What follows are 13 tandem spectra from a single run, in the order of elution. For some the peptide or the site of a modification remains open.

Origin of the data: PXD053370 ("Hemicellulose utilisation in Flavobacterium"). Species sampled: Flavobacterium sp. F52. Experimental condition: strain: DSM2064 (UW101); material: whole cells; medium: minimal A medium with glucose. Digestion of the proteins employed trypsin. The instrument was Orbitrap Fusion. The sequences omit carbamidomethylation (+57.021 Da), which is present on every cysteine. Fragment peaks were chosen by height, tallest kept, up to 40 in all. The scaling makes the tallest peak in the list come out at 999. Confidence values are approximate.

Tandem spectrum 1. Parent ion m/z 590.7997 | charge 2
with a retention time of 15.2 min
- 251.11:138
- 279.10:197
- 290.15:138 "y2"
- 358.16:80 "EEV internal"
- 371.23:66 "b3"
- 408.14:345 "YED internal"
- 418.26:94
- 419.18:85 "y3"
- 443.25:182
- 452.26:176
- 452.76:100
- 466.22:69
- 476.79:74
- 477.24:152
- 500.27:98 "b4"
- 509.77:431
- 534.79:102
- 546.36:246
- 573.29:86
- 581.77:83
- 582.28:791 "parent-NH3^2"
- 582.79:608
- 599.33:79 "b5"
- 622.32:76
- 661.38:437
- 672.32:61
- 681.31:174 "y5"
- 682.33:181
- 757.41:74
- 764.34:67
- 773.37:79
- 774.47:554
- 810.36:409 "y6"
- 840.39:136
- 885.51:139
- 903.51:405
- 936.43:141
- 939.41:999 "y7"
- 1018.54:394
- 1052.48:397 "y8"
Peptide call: KLEEVYEDR (prob. 0.90)
Modifications: none
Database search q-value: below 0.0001

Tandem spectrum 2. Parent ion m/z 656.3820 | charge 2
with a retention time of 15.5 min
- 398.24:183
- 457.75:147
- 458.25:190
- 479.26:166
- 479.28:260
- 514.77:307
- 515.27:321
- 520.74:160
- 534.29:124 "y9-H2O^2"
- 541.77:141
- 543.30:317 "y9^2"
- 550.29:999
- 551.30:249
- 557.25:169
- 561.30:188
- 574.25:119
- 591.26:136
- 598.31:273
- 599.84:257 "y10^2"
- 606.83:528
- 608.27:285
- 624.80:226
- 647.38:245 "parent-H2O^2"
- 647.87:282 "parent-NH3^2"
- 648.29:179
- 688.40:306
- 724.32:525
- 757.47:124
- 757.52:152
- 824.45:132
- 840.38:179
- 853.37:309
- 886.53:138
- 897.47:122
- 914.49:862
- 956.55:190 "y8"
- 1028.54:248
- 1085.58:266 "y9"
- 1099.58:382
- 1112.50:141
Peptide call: LIEAEKDKLPR (prob. 0.90)
Modifications: none
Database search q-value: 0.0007

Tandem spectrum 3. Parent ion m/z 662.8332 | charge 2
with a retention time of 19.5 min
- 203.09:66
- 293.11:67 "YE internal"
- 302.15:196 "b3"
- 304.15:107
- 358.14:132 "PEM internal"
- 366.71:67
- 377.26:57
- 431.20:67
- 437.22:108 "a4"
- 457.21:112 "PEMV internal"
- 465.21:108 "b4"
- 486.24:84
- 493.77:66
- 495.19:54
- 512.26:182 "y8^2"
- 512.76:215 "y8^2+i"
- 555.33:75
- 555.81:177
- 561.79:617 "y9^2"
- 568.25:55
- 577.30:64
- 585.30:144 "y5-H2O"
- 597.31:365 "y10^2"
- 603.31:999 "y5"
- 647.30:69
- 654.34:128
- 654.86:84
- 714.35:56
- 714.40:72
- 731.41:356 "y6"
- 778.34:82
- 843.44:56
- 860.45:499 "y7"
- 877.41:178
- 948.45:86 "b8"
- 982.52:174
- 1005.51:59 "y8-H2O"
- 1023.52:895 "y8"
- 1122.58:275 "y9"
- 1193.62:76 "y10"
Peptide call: MAVYEKPEMVK (prob. 0.99)
Modifications: none
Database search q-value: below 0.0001
From protein: Protein involved in polysaccharide export, contains SLBB domain of the beta-grasp fold (SAMN02927916_3614, A0ABY0M359)
Location: 582-592

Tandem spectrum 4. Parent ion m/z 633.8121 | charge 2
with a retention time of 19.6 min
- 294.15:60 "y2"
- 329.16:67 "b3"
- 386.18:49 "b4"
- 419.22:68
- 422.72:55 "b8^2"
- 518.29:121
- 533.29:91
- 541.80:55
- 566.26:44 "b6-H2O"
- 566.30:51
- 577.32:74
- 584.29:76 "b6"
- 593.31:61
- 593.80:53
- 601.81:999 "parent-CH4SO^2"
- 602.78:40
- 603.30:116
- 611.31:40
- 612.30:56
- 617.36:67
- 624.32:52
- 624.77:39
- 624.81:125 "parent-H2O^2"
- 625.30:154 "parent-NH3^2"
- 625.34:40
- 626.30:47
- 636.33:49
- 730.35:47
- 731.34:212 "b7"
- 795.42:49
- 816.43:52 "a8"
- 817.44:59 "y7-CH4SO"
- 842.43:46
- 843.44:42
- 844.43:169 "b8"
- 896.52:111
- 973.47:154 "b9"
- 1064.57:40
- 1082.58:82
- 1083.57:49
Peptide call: RGDGPTFLEM[Oxidation]K (prob. 0.99)
Modifications: oxidation on M10
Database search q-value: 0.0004

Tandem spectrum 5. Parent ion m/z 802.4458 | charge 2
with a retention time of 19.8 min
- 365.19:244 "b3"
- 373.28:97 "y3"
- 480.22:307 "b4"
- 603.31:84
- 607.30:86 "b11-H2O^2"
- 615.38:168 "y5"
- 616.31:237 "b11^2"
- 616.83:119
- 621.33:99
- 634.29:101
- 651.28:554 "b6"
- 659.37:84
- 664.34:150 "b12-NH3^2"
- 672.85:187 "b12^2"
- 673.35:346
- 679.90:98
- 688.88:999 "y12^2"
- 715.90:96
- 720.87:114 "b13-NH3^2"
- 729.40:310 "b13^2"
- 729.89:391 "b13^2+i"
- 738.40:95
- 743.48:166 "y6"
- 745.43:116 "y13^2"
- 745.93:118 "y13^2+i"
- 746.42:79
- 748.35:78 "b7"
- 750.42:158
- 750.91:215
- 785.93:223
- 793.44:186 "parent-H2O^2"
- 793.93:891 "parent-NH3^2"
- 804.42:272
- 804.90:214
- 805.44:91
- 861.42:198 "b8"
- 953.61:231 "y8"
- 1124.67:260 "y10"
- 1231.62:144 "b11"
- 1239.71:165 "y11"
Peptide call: NLHDGNPIKNQLIK (prob. 0.99)
Modifications: none
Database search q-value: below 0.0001

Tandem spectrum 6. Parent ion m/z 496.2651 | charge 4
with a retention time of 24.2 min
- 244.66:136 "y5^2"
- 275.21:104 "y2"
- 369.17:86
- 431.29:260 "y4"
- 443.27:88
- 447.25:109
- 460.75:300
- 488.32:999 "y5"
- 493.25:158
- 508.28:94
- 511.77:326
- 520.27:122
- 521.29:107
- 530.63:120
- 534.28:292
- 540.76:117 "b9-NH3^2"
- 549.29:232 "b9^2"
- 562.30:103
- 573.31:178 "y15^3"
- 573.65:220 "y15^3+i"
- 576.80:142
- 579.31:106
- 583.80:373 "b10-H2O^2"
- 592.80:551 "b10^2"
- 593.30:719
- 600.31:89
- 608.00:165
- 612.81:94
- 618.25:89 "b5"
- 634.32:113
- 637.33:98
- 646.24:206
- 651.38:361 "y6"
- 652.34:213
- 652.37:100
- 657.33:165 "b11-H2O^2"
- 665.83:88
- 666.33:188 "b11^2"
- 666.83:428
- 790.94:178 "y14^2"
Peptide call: YTHDTIRPLSFYGGVKK (prob. 0.99)
Modifications: none
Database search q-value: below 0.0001

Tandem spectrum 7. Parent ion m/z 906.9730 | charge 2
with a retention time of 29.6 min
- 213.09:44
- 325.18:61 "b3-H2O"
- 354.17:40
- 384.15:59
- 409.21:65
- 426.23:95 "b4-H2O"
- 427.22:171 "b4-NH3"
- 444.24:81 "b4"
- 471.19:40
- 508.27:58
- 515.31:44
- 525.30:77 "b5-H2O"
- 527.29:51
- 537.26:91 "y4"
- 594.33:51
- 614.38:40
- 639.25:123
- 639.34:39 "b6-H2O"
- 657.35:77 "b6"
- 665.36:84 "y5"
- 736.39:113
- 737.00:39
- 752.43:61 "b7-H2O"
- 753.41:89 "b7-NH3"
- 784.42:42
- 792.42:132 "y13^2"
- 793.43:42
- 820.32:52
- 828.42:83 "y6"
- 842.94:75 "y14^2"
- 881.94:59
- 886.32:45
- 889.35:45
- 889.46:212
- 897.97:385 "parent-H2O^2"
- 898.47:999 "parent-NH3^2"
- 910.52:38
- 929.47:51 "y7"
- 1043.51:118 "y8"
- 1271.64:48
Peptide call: QTLTVNINTYKENFK (prob. 0.99)
Modifications: none
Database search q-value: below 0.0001

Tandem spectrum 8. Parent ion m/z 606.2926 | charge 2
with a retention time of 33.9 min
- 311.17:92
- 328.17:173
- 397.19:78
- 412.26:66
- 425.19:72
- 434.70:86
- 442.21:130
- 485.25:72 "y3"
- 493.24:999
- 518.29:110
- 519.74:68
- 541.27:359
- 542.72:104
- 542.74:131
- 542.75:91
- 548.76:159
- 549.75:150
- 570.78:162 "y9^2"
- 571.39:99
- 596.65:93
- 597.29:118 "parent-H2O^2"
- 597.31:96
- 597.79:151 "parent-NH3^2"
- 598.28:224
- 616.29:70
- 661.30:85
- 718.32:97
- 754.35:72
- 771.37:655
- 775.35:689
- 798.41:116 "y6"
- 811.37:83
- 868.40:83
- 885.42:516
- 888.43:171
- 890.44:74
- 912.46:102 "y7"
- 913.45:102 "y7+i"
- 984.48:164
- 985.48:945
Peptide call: APMNALEFYR (prob. 0.90)
Modifications: none
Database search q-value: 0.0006

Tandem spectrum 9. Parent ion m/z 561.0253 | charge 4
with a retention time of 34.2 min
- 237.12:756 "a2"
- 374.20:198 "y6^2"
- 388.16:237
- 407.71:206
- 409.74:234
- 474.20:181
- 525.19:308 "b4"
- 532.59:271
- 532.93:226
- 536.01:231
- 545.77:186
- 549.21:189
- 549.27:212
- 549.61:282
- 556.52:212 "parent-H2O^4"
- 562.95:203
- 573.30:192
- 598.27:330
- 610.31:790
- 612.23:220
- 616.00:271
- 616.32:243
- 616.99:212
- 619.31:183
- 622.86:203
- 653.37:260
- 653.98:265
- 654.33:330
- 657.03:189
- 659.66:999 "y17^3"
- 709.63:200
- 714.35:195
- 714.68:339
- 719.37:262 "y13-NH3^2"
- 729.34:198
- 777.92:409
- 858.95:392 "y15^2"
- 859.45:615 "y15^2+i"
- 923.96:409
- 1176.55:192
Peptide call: TYMEYVDHLIATGKDDKNK (prob. 0.60); or none of these (prob. 0.40)

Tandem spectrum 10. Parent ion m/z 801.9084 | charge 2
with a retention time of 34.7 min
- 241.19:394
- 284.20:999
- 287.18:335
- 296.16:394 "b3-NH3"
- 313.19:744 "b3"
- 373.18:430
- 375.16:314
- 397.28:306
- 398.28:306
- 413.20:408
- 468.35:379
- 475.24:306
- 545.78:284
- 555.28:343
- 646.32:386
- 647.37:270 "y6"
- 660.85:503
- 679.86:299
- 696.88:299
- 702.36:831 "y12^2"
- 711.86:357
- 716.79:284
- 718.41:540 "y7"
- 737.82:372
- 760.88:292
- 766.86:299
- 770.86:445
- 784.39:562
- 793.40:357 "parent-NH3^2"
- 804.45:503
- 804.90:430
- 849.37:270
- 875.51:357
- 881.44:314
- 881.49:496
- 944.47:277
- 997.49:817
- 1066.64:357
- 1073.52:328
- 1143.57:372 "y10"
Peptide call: AQLFFDYADSGLKK (prob. 0.90)
Modifications: none
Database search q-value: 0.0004

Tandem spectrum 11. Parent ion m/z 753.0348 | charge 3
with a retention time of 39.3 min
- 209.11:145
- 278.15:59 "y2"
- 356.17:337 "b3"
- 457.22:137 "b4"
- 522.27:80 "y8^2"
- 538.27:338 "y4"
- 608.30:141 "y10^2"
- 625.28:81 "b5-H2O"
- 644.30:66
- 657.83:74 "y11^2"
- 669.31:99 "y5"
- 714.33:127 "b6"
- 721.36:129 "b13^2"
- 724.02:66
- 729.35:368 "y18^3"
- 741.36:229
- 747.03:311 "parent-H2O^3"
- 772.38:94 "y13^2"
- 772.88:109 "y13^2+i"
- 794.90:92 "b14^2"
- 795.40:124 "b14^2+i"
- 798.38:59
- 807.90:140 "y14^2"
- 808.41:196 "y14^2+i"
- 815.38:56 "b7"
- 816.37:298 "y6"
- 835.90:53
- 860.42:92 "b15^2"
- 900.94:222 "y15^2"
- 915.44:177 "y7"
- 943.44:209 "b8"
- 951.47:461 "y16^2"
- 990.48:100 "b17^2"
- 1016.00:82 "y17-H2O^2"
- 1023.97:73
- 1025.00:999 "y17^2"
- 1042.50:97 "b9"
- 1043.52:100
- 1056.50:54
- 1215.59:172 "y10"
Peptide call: AHFTWATQVGDKVFMPYMK (prob. 0.99)
Modifications: none
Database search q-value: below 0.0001

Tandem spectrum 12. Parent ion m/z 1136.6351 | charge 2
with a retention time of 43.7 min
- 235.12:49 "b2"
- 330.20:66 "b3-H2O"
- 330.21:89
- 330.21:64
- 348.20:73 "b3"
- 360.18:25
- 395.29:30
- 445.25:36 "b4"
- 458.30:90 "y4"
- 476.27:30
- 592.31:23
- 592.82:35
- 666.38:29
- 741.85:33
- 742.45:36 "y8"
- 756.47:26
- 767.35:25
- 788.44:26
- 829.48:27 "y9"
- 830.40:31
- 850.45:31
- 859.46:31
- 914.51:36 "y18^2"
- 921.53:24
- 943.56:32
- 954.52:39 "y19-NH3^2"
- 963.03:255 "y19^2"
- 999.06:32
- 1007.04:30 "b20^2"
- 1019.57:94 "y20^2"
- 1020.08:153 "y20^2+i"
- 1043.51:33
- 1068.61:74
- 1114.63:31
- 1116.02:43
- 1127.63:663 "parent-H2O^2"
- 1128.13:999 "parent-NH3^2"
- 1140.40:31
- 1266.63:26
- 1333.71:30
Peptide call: HPLPPLVSVENFISAGGVPTLK (prob. 0.90)
Modifications: none
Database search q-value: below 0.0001

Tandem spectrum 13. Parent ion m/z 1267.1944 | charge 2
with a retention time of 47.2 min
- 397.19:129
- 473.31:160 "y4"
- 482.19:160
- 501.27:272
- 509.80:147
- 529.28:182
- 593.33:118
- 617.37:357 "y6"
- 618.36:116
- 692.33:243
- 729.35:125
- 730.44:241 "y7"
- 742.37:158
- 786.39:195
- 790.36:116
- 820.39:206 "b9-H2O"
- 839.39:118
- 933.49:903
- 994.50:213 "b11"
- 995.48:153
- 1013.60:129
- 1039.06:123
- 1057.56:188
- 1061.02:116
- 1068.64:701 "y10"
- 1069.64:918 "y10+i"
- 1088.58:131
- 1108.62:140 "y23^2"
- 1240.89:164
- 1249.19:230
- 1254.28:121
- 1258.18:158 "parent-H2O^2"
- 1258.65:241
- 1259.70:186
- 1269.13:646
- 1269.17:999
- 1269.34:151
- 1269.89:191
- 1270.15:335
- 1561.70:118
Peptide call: FGLSSTASSGVASSLIPQILGSLVNK (prob. 0.60); or none of these (prob. 0.40)